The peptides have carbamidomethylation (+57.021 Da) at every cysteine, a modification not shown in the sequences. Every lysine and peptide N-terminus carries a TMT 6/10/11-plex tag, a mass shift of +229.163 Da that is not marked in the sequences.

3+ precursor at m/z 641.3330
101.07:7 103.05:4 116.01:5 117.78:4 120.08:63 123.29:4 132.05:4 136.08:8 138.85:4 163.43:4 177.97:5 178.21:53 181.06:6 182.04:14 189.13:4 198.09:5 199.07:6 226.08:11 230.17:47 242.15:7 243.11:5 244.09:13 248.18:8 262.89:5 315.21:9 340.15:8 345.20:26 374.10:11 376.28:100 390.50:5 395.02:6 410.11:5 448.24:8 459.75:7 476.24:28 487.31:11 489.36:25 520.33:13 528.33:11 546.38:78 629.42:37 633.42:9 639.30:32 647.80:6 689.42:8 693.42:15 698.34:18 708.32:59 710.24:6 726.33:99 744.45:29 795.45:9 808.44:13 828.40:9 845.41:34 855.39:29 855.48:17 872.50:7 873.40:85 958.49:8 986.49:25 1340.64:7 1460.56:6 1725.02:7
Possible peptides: {"DMYSFLQDM(ox)GLK": 0.99}
Mods: oxidation on M9
Calculated mass: 1920.9731 Da
Mass error: +2.1 ppm
Intensity explained: 74%
Bond coverage: 11 of 11
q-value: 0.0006
Observed mass: 1920.977 Da
Peaks accounted for:
ion	m/z
Imm-Q	101.07
Imm-F	120.08
Imm-Y	136.08
intact tag	230.17
int. LQ	242.15
int. QD	244.09
b1	345.20
y1	376.28
a2	448.24
y6-H2O++	459.75
b2	476.24
y2	489.36
y3	546.38
y4-CH4SO	629.42
b3	639.30
y4	693.42
a4	698.34
b4-H2O	708.32
b4	726.33
y5-CH4SO	744.45
y5	808.44
a5	845.41
b5-H2O	855.39
y6-CH4SO	872.50
b5	873.40
a6	958.49
b6	986.49

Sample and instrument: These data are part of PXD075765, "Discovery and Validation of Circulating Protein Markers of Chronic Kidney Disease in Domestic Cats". Taxon: Felis catus. The study sought serum protein biomarkers for early detection of chronic kidney disease in domestic cats. Serum from cats with chronic kidney disease and healthy control cats was profiled by shotgun proteomics in two independent cohorts. Enzyme: trypsin. Spectra from Orbitrap Fusion Lumos.